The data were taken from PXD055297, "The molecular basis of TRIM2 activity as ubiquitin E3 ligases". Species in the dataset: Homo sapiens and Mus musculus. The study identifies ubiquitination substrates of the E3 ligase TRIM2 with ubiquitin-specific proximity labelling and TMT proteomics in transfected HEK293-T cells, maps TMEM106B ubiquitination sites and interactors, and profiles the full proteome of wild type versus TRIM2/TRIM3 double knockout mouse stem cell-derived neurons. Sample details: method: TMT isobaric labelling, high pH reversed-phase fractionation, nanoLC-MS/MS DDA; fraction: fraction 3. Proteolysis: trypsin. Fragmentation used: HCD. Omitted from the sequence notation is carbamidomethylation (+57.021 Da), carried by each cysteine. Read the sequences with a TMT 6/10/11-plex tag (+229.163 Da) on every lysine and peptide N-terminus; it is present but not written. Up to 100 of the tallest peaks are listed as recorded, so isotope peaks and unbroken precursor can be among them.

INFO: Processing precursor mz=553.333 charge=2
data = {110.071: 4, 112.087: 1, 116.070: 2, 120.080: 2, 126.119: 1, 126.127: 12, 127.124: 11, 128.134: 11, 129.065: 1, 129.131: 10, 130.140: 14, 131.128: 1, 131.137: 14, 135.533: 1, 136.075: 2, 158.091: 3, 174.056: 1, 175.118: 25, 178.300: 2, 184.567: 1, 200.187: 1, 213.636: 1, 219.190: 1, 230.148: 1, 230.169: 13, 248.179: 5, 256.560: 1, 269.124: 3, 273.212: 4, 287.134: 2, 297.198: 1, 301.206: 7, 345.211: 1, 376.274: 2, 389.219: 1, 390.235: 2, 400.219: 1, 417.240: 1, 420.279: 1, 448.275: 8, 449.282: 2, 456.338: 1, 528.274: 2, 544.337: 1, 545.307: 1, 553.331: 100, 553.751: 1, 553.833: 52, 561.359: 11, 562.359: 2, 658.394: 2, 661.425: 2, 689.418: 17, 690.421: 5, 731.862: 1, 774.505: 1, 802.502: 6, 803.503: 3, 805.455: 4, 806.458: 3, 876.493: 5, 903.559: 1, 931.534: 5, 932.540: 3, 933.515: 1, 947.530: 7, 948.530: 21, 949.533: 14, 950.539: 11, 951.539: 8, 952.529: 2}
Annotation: 175.118 = y1 | 417.240 = y3 | 545.307 = y4 | 658.394 = y5 | 805.455 = y6 | 301.206 = b1 | 448.275 = b2 | 561.359 = b3 | 689.418 = b4 | 802.502 = b5 | 931.534 = b6 | 158.091 = y1-NH3 | 287.134 = y2-NH3 | 400.219 = y3-NH3 | 528.274 = y4-NH3 | 273.212 = a1 | 420.279 = a2 | 661.425 = a4 | 774.505 = a5 | 553.331 = p++ | 389.219 = internal FLQ | 112.087 = immonium R-NH3 | 120.080 = immonium F | 230.169 = cleaved tag | 126.119 = tag reporter | 126.127 = tag reporter | 127.124 = tag reporter | 128.134 = tag reporter | 129.131 = tag reporter | 130.140 = tag reporter | 131.137 = tag reporter | 449.282 = b2 iso1 | 553.833 = p++ iso1 | 562.359 = b3 iso1 | 690.421 = b4 iso1 | 803.503 = b5 iso1 | 806.458 = y6 iso1 | 932.540 = b6 iso1
Match: AFLQLER
Match confidence: 99%
Modifications: only the fixed ones
Monoisotopic mass: 1104.6494 Da
Matched intensity: 77%
Cleavages seen: 6 of 6
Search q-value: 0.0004
Order not fixed by the main ion series: none